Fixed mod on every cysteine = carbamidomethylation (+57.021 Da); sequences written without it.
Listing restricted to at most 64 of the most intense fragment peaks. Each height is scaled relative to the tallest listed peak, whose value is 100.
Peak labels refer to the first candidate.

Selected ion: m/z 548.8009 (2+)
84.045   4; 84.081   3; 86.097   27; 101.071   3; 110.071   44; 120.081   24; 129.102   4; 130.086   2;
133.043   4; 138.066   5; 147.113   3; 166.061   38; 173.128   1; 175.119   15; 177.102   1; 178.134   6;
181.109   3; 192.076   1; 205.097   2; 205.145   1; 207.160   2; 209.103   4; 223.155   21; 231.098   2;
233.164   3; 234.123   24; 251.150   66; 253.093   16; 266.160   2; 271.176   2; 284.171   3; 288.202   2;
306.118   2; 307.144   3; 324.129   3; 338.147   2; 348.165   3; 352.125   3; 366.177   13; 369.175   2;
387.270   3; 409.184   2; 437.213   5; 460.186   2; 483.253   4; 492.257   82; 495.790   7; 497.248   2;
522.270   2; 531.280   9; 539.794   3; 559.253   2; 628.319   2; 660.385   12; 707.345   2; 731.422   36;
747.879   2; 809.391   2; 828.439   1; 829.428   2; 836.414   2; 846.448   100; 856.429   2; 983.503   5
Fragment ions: y1 175.119; y2 288.202; y3 387.270; y5 660.385; y6 731.422; y7 846.448; y8 983.503; y8^2 492.257; b2 251.150; b3 366.177; b4 437.213; b7 809.391; y2-NH3 271.176; y7-H2O 828.439; y7-NH3 829.428; y8-H2O^2 483.253; b3-H2O 348.165; a2 223.155; parent-H2O^2 539.794; int HD 253.093; int HDA 324.129; int DALC 460.186; L/I immonium 86.097; H immonium 110.071; C(cam) immonium 133.043
Putative peptide: IHDALCVIR
Assignment confidence: low
Next best: LHDALCVIR, low
Observed mass: 1095.587 Da

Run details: Species of origin: Homo sapiens. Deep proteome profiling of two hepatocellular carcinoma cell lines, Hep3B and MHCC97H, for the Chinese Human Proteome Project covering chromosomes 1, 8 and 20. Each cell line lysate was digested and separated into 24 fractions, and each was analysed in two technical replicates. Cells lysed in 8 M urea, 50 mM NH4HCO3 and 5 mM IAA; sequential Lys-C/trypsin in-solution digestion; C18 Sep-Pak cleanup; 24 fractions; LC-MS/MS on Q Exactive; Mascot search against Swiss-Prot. Sample details: run type: fraction series; strain: Hep3B; material: cells; health: hepatocellular carcinoma; method: Q Exactive, data-dependent LC-MS/MS; fraction: fraction 10. Dissociation method: HCD.